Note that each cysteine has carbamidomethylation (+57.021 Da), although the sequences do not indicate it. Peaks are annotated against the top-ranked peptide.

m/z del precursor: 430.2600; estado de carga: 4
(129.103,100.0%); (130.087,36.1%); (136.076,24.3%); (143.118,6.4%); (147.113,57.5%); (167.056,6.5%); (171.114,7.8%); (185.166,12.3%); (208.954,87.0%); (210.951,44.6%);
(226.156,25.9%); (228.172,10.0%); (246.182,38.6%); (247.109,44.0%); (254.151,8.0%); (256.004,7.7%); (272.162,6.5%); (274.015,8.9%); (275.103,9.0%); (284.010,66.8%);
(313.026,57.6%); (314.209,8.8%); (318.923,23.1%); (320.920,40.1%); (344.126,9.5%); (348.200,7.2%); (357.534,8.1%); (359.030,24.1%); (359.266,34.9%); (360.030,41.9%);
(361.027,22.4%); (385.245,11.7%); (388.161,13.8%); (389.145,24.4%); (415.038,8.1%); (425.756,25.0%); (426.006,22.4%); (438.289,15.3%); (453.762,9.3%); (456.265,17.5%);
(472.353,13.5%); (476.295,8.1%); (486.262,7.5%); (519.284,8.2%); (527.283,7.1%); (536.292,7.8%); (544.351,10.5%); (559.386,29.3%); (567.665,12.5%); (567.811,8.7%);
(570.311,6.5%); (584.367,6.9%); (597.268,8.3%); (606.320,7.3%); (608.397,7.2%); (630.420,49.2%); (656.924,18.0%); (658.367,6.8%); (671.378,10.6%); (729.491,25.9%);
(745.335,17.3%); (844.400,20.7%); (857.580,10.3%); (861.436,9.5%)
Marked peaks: y1 = 147.113, y2 = 246.182, y3 = 359.266, y4 = 472.353, y5 = 559.386, y6 = 630.420, y7 = 729.491, y8 = 857.580, y10++ = 544.351, y11++ = 608.397, y12++ = 656.924, y12+++ = 438.289, y13+++ = 476.295, b7 = 861.436, y1-H2O = 129.103, y1-NH3 = 130.087, y2-H2O = 228.172, b2-NH3 = 275.103, b3-H2O = 388.161, b3-NH3 = 389.145, b6-NH3 = 745.335, b7-NH3 = 844.400, b8-H2O++ = 486.262, b9-NH3++ = 536.292, b12-H2O++ = 671.378, precursor-H2O++++ = 425.756, precursor-NH3++++ = 426.006, int(VA-CO) = 143.118, int(VA) = 171.114, int(PK) = 226.156, int(ASL-H2O) = 254.151, int(ASL) = 272.162, int(SLL) = 314.209, int(ASLL) = 385.245, int(PKMV) = 456.265, immonium Y = 136.076
Proposed sequence: QYNPKMVKVASLLVK
Confidence in the match: fairly confident
Modified residues: none
Intensity explained: 55%
Organism: Homo sapiens
Measured neutral mass: 1717.011 Da

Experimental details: The sample material stems from Homo sapiens. Protease for the digest: trypsin. The experiment used HCD for fragmentation.